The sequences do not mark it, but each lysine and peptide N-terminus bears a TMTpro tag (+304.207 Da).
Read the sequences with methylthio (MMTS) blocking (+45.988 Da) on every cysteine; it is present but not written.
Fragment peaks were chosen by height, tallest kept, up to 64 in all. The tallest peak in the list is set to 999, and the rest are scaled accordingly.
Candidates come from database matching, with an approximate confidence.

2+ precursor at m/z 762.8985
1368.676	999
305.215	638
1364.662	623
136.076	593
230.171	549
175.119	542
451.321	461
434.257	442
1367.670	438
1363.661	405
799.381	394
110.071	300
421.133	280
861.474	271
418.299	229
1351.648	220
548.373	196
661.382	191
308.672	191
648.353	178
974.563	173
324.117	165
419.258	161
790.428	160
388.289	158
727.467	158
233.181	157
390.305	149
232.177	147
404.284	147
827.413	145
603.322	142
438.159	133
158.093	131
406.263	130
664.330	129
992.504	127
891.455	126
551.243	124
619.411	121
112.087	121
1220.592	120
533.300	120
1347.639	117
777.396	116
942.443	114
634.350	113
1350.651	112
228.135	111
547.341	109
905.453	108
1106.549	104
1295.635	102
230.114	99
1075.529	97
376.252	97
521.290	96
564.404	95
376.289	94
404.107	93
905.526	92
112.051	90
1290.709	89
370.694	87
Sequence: NNTQVLINCR - firm, 99%
Theoretical neutral mass: 1523.7873 Da | Error: -3.2 ppm | Bond coverage: 8 of 9 | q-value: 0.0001 | Source protein: Small nuclear ribonucleoprotein Sm D2 (SNRPD2, P62316) | Residues: 38-47 | Taxon: Homo sapiens | Residues whose order the peaks leave open: Q4-V5
Assignments: Imm-R-NH3 at 112.087, y(1)-NH3 at 158.093, y(1) at 175.119, whole tag at 305.215, y(2) at 324.117, b(1) at 419.258, y(3)-NH3 at 421.133, y(3) at 438.159, b(2) at 533.300, y(4) at 551.243, b(3) at 634.350, y(5) at 664.330, b(5) at 861.474, y(7) at 891.455, b(6) at 974.563, y(8) at 992.504, y(9) at 1106.549

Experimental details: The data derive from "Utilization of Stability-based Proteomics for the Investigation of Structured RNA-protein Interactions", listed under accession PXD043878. Sample organism: Homo sapiens. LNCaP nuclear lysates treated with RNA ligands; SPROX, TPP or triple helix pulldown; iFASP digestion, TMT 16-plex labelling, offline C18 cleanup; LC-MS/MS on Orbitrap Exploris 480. Recorded for this sample: strain: LNCaP; material: nuclear lysate. The peptides come from proteins digested with trypsin. Instrument: Orbitrap Exploris 480, HCD.